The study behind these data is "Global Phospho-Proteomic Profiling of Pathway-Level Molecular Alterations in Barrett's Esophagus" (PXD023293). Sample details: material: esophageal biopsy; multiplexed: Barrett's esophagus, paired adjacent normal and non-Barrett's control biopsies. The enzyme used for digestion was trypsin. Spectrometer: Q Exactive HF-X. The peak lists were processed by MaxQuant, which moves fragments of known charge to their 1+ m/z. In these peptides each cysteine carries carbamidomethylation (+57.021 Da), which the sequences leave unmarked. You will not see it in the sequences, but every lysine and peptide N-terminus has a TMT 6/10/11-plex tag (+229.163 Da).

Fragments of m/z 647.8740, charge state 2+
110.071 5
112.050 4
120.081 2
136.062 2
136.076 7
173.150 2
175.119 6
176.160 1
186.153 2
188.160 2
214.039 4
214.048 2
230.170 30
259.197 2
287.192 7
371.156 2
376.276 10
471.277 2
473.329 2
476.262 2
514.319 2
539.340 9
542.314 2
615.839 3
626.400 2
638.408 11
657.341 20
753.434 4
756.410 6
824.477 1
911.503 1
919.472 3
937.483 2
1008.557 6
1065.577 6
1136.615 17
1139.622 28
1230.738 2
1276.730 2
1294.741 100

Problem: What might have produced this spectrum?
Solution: GPSADVYK
Conf.: very strong

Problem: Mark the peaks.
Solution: 376.28 [y(1)] | 539.34 [y(2)] | 638.41 [y(3)] | 753.43 [y(4)] | 824.48 [y(5)] | 911.50 [y(6)] | 1008.56 [y(7)] | 287.19 [b(1)] | 471.28 [b(3)] | 542.31 [b(4)] | 657.34 [b(5)] | 756.41 [b(6)] | 919.47 [b(7)] | 259.20 [a(1)] | 514.32 [a(4)] | 1294.74 [prec] | 371.16 [int PSAD] | 136.08 [imm Y] | 230.17 [cleaved tag]

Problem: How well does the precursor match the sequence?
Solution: Since the calculated m/z is 647.8740, the error works out to 0.0 ppm.

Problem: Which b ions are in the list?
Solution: b1, b3, b4, b5, b6 and b7.